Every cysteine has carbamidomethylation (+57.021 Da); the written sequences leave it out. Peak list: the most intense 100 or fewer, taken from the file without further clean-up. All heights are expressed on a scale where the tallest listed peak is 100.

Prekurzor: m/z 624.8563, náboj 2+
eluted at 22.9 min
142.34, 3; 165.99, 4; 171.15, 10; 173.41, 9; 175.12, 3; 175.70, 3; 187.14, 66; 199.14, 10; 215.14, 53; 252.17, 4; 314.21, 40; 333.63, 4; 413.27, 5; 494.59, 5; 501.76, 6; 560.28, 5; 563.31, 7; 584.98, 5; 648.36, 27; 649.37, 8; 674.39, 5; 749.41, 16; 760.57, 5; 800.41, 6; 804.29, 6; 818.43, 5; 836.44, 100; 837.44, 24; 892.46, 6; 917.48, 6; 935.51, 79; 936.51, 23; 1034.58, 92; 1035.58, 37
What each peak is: 648.36 is y6; 749.41 is y7; 836.44 is y8; 935.51 is y9; 1034.58 is y10; 215.14 is b2; 314.21 is b3; 413.27 is b4; 818.43 is y8-H2O; 187.14 is a2; 171.15 is VV-CO internal; 199.14 is VV internal; 837.44 is y8 isotope; 936.51 is y9 isotope; 1035.58 is y10 isotope
Likeliest peptide: TIVVSTPTTTTK, fairly confident, 90%
Mods: none
Theoretical neutral mass: 1247.6973 Da
Error: +0.6 ppm
Cleavages seen: 5 of 11
From protein: DUF7507 domain-containing protein (FEAC_09300, A0A0D8FVB6)
Residues: 416-427
Observed mass: 1247.698 Da

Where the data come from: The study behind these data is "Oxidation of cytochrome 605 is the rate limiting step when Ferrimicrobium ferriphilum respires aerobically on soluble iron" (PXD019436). Species sampled: Ferrimicrobium acidiphilum DSM 19497. The sample: strain: DSM 19497; material: cells. Proteins were subjected to digestion with trypsin. Spectra were acquired by HCD fragmentation; the instrument was Orbitrap Fusion.